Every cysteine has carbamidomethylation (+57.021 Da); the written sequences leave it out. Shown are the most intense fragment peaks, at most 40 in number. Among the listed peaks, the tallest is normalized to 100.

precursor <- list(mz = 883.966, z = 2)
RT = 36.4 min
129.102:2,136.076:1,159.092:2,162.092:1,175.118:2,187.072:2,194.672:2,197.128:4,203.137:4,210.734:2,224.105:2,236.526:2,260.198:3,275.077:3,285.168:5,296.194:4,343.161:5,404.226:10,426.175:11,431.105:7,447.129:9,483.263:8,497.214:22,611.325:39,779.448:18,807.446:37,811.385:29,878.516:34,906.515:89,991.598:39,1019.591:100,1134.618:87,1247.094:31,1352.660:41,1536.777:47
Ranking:
#1 GARPTQPVVIDNCGVLA (very strong, 99%)
Mods: only the fixed ones
Molecular formula: C75H127N23O24S
Calculated monoisotopic mass: 1765.9145 Da
Explained intensity: 70%
Bond coverage: 8 of 16
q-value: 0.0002
Peaks accounted for:
197.128  int(PV)
203.137  y2
275.077  int(NC)
285.168  b3
296.194  int(PVV)
343.161  int(IDN)
404.226  b8^2
447.129  int(DNCG)
483.263  b5
611.325  b6
779.448  a8
807.446  b8
878.516  a9
906.515  b9
991.598  a10
1019.591  b10
1134.618  b11

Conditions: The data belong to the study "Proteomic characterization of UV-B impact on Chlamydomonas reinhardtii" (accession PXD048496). Sample: Chlamydomonas reinhardtii. Experimental condition: material: cells, membrane-enriched pellet; treatment: UV-B; time: 16 h; medium: High Salt Medium. For digestion, trypsin was used. Measured on Q Exactive HF.